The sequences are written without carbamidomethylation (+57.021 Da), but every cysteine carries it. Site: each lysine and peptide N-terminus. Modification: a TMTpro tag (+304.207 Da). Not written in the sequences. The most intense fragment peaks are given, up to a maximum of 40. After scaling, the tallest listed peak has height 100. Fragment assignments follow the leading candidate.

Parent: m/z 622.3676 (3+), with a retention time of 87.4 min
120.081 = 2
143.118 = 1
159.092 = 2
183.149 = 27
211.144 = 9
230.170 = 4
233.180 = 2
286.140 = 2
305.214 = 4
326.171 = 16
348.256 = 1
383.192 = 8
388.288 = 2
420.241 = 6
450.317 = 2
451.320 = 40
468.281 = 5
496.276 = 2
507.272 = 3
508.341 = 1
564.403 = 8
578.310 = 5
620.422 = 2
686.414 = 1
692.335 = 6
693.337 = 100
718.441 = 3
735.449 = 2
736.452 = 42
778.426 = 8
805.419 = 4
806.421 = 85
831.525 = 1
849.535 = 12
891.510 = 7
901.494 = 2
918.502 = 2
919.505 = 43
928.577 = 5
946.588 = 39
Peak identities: y1 451.320, y2 564.403, y4 736.452, y5 849.535, y6 946.588, b1 420.241, b2 507.272, b3 578.310, b4 693.337, b5 806.421, b6 919.505, y4-H2O 718.441, y5-H2O 831.525, y6-H2O 928.577, b6-H2O 901.494, a5 778.426, a6 891.510, internal LP-CO 183.149, internal LP 211.144, internal LDG 286.140, internal PLD 326.171, internal PLDG 383.192, internal PLDGL 496.276, tag ion 305.214
Putative peptide: DSADLLPLDGLK [very strong, 99%]
Calculated mass: 1864.0803 Da | Precursor error: +0.4 ppm | Bond coverage: 10 of 11 | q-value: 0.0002 | Taxon: Rattus norvegicus | Precursor neutral mass: 1864.081 Da

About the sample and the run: Species: Rattus norvegicus. Sample conditions: material: hippocampus; time: young adult (8 weeks old at start); tmt mix: ethanol gavage and water gavage rats; fraction: 24. The proteins had been digested by trypsin. Instrument of acquisition: Q Exactive HF.